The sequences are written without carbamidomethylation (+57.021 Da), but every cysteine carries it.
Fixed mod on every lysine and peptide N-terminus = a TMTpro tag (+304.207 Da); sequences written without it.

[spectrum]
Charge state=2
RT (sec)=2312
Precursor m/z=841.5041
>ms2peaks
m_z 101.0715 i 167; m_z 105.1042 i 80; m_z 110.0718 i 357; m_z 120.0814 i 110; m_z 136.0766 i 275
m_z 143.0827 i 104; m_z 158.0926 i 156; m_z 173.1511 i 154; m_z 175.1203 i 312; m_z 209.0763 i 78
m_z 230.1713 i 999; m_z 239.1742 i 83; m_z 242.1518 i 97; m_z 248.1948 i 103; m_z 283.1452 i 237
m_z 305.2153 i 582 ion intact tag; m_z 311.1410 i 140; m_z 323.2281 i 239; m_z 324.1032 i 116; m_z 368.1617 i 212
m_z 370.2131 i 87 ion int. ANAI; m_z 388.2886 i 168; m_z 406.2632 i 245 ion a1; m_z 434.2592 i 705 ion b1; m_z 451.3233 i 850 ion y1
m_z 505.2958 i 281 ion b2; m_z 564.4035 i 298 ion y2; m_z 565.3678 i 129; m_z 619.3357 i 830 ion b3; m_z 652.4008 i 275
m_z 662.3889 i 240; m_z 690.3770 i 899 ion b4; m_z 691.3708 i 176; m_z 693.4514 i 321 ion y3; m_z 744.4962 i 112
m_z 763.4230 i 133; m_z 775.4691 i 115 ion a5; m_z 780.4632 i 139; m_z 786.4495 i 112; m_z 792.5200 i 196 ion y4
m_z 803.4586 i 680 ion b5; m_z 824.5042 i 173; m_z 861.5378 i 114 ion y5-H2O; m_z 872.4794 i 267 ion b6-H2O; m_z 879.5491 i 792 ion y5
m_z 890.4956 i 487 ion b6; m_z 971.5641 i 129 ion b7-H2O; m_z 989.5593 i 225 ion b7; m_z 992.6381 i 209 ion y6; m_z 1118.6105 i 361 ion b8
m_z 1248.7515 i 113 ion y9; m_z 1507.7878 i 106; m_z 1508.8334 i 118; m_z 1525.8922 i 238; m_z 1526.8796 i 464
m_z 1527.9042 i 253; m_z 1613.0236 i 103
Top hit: EANAISVELK 0.99
Modified residues: only the fixed ones; Molecular formula: C62[13C]14H130N14[15N]4O23; Calculated monoisotopic mass: 1680.9907 Da; Mass error: +1.7 ppm; Intensity explained: 56%; Backbone bonds with an ion: 9 of 9; Measured neutral mass: 1680.994 Da

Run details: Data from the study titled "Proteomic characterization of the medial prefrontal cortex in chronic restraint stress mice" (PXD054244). The sample was taken from Mus musculus. Sample conditions: material: medial prefrontal cortex. Peptides were generated by digestion with trypsin. Acquired on Orbitrap Fusion Lumos.